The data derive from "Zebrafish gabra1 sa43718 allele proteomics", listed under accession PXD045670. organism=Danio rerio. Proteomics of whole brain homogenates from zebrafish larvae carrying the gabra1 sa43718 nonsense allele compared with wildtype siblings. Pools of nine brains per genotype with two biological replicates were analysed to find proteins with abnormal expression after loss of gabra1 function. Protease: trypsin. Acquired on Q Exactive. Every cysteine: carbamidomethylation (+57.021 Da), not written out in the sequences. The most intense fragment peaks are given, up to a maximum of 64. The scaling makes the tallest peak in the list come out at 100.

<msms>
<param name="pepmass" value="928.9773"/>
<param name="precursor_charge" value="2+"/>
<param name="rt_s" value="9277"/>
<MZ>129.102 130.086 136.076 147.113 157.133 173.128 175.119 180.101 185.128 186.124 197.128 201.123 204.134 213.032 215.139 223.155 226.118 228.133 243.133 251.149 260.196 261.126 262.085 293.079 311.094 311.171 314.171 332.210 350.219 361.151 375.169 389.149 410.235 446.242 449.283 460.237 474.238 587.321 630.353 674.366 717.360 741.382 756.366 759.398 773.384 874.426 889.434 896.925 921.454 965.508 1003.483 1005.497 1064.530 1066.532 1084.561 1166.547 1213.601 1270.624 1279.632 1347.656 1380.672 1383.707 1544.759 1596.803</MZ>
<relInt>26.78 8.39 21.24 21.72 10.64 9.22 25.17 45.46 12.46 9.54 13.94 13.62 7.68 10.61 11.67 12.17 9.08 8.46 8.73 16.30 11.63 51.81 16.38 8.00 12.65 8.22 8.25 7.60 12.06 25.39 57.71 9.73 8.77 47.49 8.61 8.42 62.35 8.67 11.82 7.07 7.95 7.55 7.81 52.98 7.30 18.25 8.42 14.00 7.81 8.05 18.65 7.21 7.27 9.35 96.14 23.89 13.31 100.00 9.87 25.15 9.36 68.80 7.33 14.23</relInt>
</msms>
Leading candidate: IM(ox)NVIGEPIDERGPIST
Confidence: 98%
Lower-ranked matches: n/a
PTMs: oxidation on M2
Elemental formula: C79H133N21O28S
Monoisotopic mass: 1855.9350 Da
Backbone bonds with an ion: 9 of 16
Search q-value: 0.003
Observed mass: 1855.940 Da
Termini: one end was not made by the enzyme
Order not shown by the fragments: I1-M2, P8-I9, R12-T17
Peak labels:
173.128  internal IS-CO
197.128  b2-CH4SO
201.123  internal IS
261.126  b2
262.085  internal M(ox)N
311.171  b3-CH4SO
361.151  internal M(ox)NV
375.169  b3
446.242  a4
474.238  b4
587.321  b5
630.353  y6
741.382  y7-H2O
756.366  b7-NH3
759.398  y7
773.384  b7
874.426  y8
965.508  b9-H2O
1084.561  y10
1213.601  y11
1270.624  y12
1596.803  y15